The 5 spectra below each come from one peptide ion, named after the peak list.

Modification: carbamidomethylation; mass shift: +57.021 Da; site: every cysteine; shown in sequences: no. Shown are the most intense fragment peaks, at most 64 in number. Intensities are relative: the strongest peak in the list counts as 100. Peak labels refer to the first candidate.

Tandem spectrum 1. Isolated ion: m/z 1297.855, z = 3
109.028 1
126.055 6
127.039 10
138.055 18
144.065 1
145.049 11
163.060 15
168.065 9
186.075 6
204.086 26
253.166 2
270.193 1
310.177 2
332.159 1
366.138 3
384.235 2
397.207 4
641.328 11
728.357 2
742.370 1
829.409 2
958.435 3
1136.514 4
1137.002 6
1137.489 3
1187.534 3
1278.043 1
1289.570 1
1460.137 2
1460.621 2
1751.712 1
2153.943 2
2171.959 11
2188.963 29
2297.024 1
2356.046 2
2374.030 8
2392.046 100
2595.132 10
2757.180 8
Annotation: 310.177 y2 +YK, 397.207 y3 +S, 728.357 y6 +SPF, 270.193 b2 +LR, 384.235 b3 +N, 641.328 b5 +PC, 742.370 b6 +T, 829.409 b7 +S, 958.435 b8 +E, 253.166 b2-NH3, 138.055 HexNAc fragment oxonium, 144.065 HexNAc fragment oxonium, 168.065 HexNAc-2H2O oxonium, 186.075 HexNAc-H2O oxonium, 204.086 HexNAc oxonium, 366.138 HexHexNAc oxonium, 1460.137 Y4^2+, 2188.963 Y0, 2392.046 Y1, 2595.132 Y2, 2757.180 Y3, 332.159 int(SPF)
Rank 1: LRNPCTSEQN[+1702.5813]CTSPFSYK
P(correct): 90%
Alternative assignments: none in contention
Modified residues: an N-glycan of composition HexNAc2Hex8 on N10
Formula: C155H247N29O82S2
Matched intensity: 73%
Order taken from the database: L1-R2, P4-C5, Q9-T12, S13-F15, Y17-K18

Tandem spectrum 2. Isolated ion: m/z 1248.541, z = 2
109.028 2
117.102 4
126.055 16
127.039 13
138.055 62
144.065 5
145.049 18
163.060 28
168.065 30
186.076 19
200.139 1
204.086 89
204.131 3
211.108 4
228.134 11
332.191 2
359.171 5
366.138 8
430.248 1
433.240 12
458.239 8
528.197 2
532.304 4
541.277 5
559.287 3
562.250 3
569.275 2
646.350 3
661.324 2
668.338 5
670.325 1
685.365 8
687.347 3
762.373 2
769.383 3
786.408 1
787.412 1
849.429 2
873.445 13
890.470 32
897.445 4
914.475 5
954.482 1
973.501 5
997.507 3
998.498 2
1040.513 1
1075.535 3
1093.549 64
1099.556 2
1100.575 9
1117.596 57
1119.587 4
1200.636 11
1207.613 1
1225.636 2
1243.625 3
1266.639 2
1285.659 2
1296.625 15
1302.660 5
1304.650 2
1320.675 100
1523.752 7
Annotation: 204.131 y2 +GK, 332.191 y3 +Q, 433.240 y4 +T, 532.304 y5 +V, 646.350 y6 +N, 890.470 y8 +PF, 228.134 b2 +VQ, 685.365 b6, 786.408 b7 +T, 914.475 b8 +Q, 873.445 y8-NH3, 211.108 b2-NH3, 569.275 b5-NH3, 668.338 b6-NH3, 769.383 b7-NH3, 897.445 b8-NH3, 200.139 a2, 138.055 HexNAc fragment oxonium, 144.065 HexNAc fragment oxonium, 168.065 HexNAc-2H2O oxonium, 186.076 HexNAc-H2O oxonium, 204.086 HexNAc oxonium, 366.138 HexHexNAc oxonium, 528.197 Hex2HexNAc oxonium, 762.373 Y2^2+, 1117.596 Y0, 1320.675 Y1, 1523.752 Y2, 359.171 int(PFN), 458.239 int(PFNV), 559.287 int(PFNVT), 687.347 int(PFNVTQ), 787.412 b7 isotope
Rank 1: VQPFN[+1378.4757]VTQGK
P(correct): 90%
Alternative assignments: none in contention
Modified residues: an N-glycan of composition HexNAc2Hex6 on N5
Formula: C102H166N16O55
Matched intensity: 68%
Order taken from the database: V1-Q2, P3-F4, G9-K10

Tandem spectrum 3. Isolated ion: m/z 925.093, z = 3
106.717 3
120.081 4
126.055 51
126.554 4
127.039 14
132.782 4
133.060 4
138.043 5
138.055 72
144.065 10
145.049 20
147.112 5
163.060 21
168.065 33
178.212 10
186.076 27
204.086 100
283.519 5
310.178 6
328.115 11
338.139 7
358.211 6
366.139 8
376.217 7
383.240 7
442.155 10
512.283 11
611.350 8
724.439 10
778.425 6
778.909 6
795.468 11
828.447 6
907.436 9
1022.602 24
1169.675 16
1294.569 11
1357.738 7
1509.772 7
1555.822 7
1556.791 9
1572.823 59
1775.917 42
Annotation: 147.112 y1 +K, 383.240 y3 +HV, 512.283 y4 +E, 611.350 y5 +V, 724.439 y6 +L, 795.468 y7 +A, 1022.602 y9 +VQ, 1169.675 y10 +F, 1357.738 y12 +ST, 138.055 HexNAc fragment oxonium, 144.065 HexNAc fragment oxonium, 168.065 HexNAc-2H2O oxonium, 186.076 HexNAc-H2O oxonium, 204.086 HexNAc oxonium, 366.139 HexHexNAc oxonium, 1572.823 Y0, 1775.917 Y1, 120.081 F immonium
Rank 1: TNSTFVQALVEHVK carrying about 1200 Da of N-glycan of unsettled composition
P(correct): 90%
Alternative assignments: none in contention

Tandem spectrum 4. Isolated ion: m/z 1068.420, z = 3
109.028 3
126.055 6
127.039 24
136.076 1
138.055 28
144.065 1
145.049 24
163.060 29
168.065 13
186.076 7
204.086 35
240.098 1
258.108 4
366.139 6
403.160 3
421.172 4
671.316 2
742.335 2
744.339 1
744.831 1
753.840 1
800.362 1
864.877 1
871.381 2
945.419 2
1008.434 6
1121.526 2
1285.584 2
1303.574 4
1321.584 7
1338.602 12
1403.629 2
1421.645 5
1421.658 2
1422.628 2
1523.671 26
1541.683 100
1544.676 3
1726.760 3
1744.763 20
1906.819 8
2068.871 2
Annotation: 258.108 b2 +EQ, 421.172 b3 +Y, 671.316 b5 +IH, 800.362 b6 +E, 240.098 b2-H2O, 403.160 b3-H2O, 138.055 HexNAc fragment oxonium, 144.065 HexNAc fragment oxonium, 168.065 HexNAc-2H2O oxonium, 186.076 HexNAc-H2O oxonium, 204.086 HexNAc oxonium, 366.139 HexHexNAc oxonium, 1338.602 Y0, 1541.683 Y1, 1744.763 Y2, 1906.819 Y3, 2068.871 Y4, 136.076 Y immonium
Rank 1: EQYIHEN[+1864.6342]YSR
P(correct): 90%
Alternative assignments: none in contention
Modified residues: an N-glycan of composition HexNAc2Hex9 on N7
Formula: C128H199N19O75
Matched intensity: 61%
Order taken from the database: E1-Q2, I4-H5, N7-R10

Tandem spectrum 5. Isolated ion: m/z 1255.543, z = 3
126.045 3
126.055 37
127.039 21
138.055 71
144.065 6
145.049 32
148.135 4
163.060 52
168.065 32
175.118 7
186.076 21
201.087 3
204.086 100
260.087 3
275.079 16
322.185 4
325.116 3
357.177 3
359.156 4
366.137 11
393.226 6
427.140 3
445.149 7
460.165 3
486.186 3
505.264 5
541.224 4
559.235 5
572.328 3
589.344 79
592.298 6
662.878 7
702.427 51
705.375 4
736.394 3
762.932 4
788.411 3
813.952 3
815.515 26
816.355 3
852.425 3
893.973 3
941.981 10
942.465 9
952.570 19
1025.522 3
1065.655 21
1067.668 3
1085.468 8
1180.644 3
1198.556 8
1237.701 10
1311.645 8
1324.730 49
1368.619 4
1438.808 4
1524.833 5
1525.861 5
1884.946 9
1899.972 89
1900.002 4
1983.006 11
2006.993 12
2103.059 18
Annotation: 175.118 y1 +R, 322.185 y2 +F, 393.226 y3 +A, 589.344 y5 +PV, 702.427 y6 +L, 815.515 y7 +I, 952.570 y8 +H, 1065.655 y9 +L, 1237.701 y11 +GD, 1324.730 y12 +S, 662.878 y12^2+, 1524.833 y14 +SI, 762.932 y14^2+, 275.079 b2 +NC, 1085.468 b10, 1198.556 b11 +I, 1311.645 b12 +L, 572.328 y5-NH3, 445.149 b4-H2O, 138.055 HexNAc fragment oxonium, 144.065 HexNAc fragment oxonium, 168.065 HexNAc-2H2O oxonium, 186.076 HexNAc-H2O oxonium, 204.086 HexNAc oxonium, 366.137 HexHexNAc oxonium, 1899.972 Y0, 2103.059 Y1, 260.087 int(SGD)
Rank 1: N[+1864.6342]CTSISGDLHILPVAFR
P(correct): 90%
Alternative assignments: none in contention
Modified residues: an N-glycan of composition HexNAc2Hex9 on N1
Formula: C153H250N26O80S
Matched intensity: 70%
Order taken from the database: N1-C2, S4-I5, G7-D8, P13-V14

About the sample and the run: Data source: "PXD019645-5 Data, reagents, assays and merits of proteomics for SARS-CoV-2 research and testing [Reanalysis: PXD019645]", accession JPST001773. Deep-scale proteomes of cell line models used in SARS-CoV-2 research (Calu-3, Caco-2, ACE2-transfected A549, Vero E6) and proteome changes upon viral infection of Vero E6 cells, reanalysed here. Proteins were digested with trypsin. The measurements were made on Orbitrap Fusion Lumos.